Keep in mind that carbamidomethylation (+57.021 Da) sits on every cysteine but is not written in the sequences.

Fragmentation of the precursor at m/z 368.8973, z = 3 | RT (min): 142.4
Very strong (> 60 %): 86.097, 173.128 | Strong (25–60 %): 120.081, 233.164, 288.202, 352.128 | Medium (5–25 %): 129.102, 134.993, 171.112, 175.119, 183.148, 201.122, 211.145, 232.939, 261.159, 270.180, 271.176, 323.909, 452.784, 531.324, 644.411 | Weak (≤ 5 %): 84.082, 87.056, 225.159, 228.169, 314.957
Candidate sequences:
  SIFIIKDIR [secure]
PTMs: none; Elemental formula: C52H89N13O13; Protein: dGMP, dTMP, dhydroxyCMP kinase (PP_1964, Q88LG8); Location: 192-200; Observed mass: 1103.670 Da; Order not shown by the fragments: S1-I2, F3-I4, K6-D7
Peak identities:
86.097: imm. L/I
173.128: a2
288.202: y2
120.081: imm. F
233.164: int(IF-CO)
644.411: y5
452.784: y7++
201.122: b2
175.119: y1
531.324: y4
261.159: int(IF)
271.176: y2-NH3
84.082: imm. K-NH3

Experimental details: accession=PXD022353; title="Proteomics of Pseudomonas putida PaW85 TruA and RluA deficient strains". organism=Pseudomonas putida KT2440. Conditions of this sample: strain: PaW85 (KT2440 isogenic); material: whole cells; genotype: rluA deletion; medium: M9 glucose + casamino acids; time: mid-log phase. The digestion used trypsin. Recorded on LTQ Orbitrap XL.